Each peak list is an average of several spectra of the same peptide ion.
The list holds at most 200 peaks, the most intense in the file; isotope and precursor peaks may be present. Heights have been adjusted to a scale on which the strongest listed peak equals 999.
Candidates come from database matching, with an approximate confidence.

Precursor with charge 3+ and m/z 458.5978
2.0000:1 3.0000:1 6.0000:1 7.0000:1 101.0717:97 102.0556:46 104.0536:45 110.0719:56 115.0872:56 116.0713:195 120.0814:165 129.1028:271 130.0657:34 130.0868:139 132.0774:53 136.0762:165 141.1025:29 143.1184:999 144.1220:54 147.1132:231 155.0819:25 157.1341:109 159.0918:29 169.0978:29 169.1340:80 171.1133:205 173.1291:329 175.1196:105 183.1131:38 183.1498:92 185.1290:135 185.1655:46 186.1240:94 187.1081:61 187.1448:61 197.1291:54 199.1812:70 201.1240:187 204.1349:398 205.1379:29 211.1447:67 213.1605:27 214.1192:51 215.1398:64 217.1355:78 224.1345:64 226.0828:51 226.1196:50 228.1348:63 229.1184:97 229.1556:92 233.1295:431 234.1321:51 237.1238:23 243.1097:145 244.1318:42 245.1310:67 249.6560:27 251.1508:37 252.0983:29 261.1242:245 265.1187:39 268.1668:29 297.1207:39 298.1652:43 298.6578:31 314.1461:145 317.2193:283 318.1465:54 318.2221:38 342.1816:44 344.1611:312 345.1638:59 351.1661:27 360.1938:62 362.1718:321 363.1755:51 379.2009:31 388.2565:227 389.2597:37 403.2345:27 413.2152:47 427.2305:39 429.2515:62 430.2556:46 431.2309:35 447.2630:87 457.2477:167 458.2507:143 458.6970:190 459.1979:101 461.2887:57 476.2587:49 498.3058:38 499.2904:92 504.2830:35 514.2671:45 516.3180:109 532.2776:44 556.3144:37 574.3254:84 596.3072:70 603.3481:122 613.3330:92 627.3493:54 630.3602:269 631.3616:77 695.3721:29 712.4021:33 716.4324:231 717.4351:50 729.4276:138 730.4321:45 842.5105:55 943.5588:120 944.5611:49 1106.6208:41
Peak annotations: 101.0717 (immonium Q) | 129.1028 (y1-H2O) | 130.0868 (y1-NH3) | 136.0762 (immonium Y) | 143.1184 (a2) | 144.1220 (a2 isotope) | 147.1132 (y1) | 171.1133 (b2) | 186.1240 (y2-H2O) | 187.1081 (y2-NH3) | 204.1349 (y2) | 205.1379 (y2 isotope) | 268.1668 (b3) | 314.1461 (int. NQA) | 317.2193 (y3) | 318.2221 (y3 isotope) | 342.1816 (int. VNQ) | 344.1611 (int. PYT-H2O) | 345.1638 (int. PYT-H2O isotope) | 362.1718 (int. PYT) | 363.1755 (int. PYT isotope) | 388.2565 (y4) | 389.2597 (y4 isotope) | 403.2345 (a4) | 413.2152 (b4-H2O) | 427.2305 (int. NQAL) | 431.2309 (b4) | 499.2904 (y5-NH3) | 504.2830 (a5) | 514.2671 (b5-H2O) | 516.3180 (y5) | 532.2776 (b5) | 574.3254 (int. PYTIV) | 613.3330 (y6-NH3) | 627.3493 (b6-H2O) | 630.3602 (y6) | 631.3616 (y6 isotope) | 712.4021 (y7-NH3) | 729.4276 (y7) | 730.4321 (y7 isotope) | 842.5105 (y8) | 943.5588 (y9) | 944.5611 (y9 isotope) | 1106.6208 (y10)
Peptide: GLPYTIVNQALGK
Estimated confidence: 99%
Elemental formula: C63H104N16O18
Monoisotopic mass: 1372.7715 Da
Explained intensity: 51%

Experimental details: The sample originates from Escherichia coli. Spectra were acquired by HCD fragmentation.